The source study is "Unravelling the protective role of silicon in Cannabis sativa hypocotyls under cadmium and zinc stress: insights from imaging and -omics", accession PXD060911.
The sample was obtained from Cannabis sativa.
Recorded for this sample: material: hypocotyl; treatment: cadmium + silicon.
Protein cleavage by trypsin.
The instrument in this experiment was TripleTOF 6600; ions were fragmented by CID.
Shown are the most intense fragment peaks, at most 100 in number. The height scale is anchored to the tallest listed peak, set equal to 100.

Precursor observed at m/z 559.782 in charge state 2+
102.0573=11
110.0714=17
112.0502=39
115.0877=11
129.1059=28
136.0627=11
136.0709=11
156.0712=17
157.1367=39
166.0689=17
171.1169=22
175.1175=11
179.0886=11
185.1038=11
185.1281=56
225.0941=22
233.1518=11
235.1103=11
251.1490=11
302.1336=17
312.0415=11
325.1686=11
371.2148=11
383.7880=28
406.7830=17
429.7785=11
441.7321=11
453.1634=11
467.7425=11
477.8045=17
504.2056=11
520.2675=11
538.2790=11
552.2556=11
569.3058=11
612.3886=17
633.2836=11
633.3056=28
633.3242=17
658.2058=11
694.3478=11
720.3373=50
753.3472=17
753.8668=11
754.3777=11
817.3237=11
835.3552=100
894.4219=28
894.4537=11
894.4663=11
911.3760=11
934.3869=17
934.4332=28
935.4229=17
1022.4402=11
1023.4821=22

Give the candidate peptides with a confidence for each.
ALVDSPDM[+15.9949]VR
Certainty: 98%

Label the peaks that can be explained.
175.1175 [y1]; 185.1281 [b2]; 302.1336 [internal-VDS]; 569.3058 [y5-CH4SO]; 633.3056 [y5]; 720.3373 [y6]; 835.3552 [y7]; 934.4332 [y8]

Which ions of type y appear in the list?
y1, y5, y6, y7 and y8.